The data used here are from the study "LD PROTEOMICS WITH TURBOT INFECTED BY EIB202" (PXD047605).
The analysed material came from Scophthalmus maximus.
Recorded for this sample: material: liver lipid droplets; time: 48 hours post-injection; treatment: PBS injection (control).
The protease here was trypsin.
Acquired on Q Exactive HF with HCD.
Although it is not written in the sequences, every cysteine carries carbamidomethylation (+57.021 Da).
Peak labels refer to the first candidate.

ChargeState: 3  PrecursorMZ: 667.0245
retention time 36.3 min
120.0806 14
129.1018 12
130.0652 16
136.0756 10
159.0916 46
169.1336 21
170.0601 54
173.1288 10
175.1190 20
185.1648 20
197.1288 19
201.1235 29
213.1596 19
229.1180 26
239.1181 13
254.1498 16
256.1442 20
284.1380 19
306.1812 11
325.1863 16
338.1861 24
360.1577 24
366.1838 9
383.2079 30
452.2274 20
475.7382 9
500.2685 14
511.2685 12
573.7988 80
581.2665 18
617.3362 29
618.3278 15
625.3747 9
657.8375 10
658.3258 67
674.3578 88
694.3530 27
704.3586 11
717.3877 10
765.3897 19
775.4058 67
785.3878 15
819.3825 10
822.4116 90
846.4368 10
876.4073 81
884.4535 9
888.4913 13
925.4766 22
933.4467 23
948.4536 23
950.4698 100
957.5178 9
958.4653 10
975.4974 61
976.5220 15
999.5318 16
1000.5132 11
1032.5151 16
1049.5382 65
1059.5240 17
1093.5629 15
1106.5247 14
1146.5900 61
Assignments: 175.1190 y1+ +R, 617.3362 y6+, 674.3578 y7+ +G, 775.4058 y8+ +T, 888.4913 y9+ +L, 213.1596 b2+ +LV, 925.4766 b9+, 957.5178 y10-H2O+, 1093.5629 b11-H2O+, 185.1648 a2+
Leading candidate: LVANQVANDVSLTGGSAVQR (prob. 90%)
Mods: none
Formula: C83H143N27O30
Calculated mass: 1998.0494 Da
Mass error: +1.1 ppm
Explained intensity: 18%
Stretches of unproven order: L1-V2, A3-D9, V10-S11, G15-Q19
Probably mixed in: WPVQGALEYNR, 2+, precursor 666.83. Ions: 284.1380 b2+, 383.2079 b3+, 452.2274 y3+, 511.2685 b4+, 581.2665 y4+, 694.3530 y5+, 765.3897 y6+, 822.4116 y7+, 950.4698 y8+, 1049.5382 y9+, 1146.5900 y10+